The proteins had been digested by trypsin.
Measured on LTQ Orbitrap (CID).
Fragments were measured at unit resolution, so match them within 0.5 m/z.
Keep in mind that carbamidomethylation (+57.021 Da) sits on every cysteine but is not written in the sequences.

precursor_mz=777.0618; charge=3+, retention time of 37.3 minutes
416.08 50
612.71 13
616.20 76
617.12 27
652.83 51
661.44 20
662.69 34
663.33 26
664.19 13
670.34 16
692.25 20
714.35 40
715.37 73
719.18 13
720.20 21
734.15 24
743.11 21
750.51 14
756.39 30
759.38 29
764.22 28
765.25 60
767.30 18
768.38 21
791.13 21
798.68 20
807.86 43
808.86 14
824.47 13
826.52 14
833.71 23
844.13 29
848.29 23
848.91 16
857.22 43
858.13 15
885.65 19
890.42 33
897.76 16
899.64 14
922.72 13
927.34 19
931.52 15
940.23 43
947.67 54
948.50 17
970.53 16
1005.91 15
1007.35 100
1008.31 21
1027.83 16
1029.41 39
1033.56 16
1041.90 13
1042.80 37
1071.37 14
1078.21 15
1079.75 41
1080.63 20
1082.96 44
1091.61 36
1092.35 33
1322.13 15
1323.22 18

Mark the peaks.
{"616.20": "y6", "715.37": "y7", "1007.35": "y9", "833.71": "y15++", "890.42": "y16++", "947.67": "y17++", "1029.41": "y18++", "1079.75": "y19++", "663.33": "b6", "791.13": "b7", "743.11": "b13++", "807.86": "b14++", "857.22": "b15++", "885.65": "b16++", "1042.80": "b19++", "1092.35": "b20++", "652.83": "b12-H2O++", "848.29": "b15-H2O++", "1033.56": "b19-H2O++", "1082.96": "b20-H2O++", "617.12": "y6 iso1", "664.19": "b6 iso1", "1008.31": "y9 iso1"}

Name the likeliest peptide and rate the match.
VATYDLKPEM(+15.99)SAYEVGEALVK [99%]